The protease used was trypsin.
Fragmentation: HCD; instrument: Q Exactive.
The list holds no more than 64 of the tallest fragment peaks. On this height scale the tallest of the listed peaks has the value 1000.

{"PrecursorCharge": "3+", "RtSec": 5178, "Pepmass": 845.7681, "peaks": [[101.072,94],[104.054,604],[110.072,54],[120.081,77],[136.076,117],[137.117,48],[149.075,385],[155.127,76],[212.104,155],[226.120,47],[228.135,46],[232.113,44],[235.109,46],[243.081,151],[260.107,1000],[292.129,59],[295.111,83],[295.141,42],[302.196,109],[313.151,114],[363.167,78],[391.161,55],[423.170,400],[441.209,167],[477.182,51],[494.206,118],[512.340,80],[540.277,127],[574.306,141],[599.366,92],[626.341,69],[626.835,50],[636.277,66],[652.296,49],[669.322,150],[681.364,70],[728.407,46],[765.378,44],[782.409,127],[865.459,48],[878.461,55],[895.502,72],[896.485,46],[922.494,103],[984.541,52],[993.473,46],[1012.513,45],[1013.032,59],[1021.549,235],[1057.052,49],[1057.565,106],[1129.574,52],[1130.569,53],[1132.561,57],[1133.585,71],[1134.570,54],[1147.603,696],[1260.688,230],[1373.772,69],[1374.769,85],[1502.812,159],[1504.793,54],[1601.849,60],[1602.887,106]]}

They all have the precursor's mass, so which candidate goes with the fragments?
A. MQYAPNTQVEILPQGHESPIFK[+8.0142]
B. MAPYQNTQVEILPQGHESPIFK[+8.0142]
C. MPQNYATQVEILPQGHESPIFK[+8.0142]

The answer is A. Compare the matched b and y ions: 17 for A, 13 for B and 13 for C.

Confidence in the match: high
Marked peaks: 101.072 -> imm(Q) | 104.054 -> imm(M) | 110.072 -> imm(H) | 120.081 -> imm(F) | 136.076 -> imm(Y) | 137.117 -> y1-H2O | 155.127 -> y1 | 212.104 -> internal PN | 226.120 -> internal PQ | 228.135 -> internal QV | 232.113 -> a2 | 235.109 -> internal YA | 243.081 -> b2-NH3 | 260.107 -> b2 | 292.129 -> internal QY | 295.141 -> internal PNT-H2O | 302.196 -> y2 | 313.151 -> internal PNT | 363.167 -> internal QYA | 423.170 -> b3 | 441.209 -> internal PNTQ | 477.182 -> b4-NH3 | 494.206 -> b4 | 512.340 -> y4 | 540.277 -> internal PNTQV | 574.306 -> y10 2+ | 599.366 -> y5 | 636.277 -> internal PQGHES | 669.322 -> internal PNTQVE | 728.407 -> y6 | 865.459 -> y7 | 922.494 -> y8 | 1013.032 -> y18-NH3 2+ | 1021.549 -> y18 2+ | 1057.052 -> y19 2+ | 1129.574 -> y10-H2O | 1130.569 -> y10-NH3 | 1147.603 -> y10 | 1260.688 -> y11 | 1373.772 -> y12 | 1374.769 -> y12 isotope | 1502.812 -> y13